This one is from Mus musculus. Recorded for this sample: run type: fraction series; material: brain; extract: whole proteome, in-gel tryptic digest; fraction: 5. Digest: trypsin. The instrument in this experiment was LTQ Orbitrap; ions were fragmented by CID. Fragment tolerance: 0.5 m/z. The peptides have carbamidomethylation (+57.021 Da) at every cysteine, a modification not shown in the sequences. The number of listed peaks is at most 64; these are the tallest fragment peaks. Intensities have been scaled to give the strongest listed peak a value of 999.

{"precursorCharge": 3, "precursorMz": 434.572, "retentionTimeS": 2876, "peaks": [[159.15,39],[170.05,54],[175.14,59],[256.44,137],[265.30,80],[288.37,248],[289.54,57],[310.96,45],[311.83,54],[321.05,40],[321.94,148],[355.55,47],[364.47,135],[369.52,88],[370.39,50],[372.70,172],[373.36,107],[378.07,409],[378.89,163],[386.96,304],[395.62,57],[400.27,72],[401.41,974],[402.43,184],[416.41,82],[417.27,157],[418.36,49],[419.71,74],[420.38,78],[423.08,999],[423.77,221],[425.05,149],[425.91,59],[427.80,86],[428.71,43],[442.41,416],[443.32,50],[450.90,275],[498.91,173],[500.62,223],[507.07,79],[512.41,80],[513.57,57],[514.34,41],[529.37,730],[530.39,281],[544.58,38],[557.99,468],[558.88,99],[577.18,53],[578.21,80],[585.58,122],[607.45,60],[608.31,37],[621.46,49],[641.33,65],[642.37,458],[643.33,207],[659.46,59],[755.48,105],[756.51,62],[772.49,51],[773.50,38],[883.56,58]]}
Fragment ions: 175.14 y1 +R; 288.37 y2 +L; 401.41 y3 +I; 529.37 y4 +Q; 265.30 y4 2+; 642.37 y5 +L; 321.94 y5 2+; 500.62 y8 2+ +KDN; 557.99 y9 2+ +D; 659.46 b5; 772.49 b6 +L; 386.96 b6 2+; 450.90 b7 2+ +Q; 512.41 y4-NH3; 641.33 b5-H2O; 402.43 y3 M+1; 530.39 y4 M+1; 643.33 y5 M+1
Peptide candidates:
1) WDKDNLQILR with an M+1 precursor (0.90)
2) SSIIQNNLPTSK (0.05)
Theoretical neutral mass: 1299.6935 Da